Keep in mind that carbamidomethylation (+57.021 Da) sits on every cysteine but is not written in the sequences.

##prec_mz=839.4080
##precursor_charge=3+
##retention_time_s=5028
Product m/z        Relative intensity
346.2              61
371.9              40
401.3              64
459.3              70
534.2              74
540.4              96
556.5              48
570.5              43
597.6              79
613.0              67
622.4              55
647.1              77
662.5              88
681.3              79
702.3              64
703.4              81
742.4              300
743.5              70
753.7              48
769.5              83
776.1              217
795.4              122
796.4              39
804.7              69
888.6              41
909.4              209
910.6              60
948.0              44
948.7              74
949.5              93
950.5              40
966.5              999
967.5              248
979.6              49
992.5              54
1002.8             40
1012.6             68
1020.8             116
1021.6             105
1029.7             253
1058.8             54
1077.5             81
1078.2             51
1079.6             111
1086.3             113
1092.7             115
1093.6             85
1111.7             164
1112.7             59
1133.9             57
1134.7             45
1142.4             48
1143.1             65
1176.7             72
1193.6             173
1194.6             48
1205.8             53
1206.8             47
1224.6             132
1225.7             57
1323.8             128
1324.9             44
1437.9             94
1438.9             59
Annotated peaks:
  966.5 y8
  1029.7 y17++
  967.5 y8 isotope
  776.1 b13++
  909.4 y7
  1193.6 y10
  1111.7 b9
  1224.6 b10
  1323.8 b11
  795.4 y6
  1086.3 y18++
  1079.6 y9
  540.4 y9++
  1437.9 b12
  949.5 y8-NH3
  662.5 b11++
  769.5 b6
  703.4 y12++
  681.3 y5
  647.1 y11++
  534.2 y4
  459.3 b4
  804.7 b14++
  1012.6 b8
  613.0 b10++
  401.3 y3-H2O
  346.2 b3
  910.6 y7 isotope
  1438.9 b12 isotope
  1112.7 b9 isotope
  1225.7 b10 isotope
  622.4 b5
  1194.6 y10 isotope
  948.0 y16++
  1324.9 b11 isotope
  950.5 y8-NH3 isotope
  796.4 y6 isotope
Matches:
1) TMIIYFDQVLVNIGNNFDS(fo)ER, probability 85%
2) something else, probability 15%
PTMs: formylation on S19
Theoretical neutral mass: 2515.2053 Da
Matched intensity: 70%
Cleavages seen: 14 of 20
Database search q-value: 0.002
Observed mass: 2515.202 Da
Order not shown by the fragments: T1-I3, D7-Q8, D18-R21

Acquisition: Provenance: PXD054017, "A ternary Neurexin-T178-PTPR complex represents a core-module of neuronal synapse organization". The study covers Mus musculus and Rattus norvegicus. For digestion, trypsin was used. Fragmentation type: CID. Fragment tolerance: 0.5 m/z.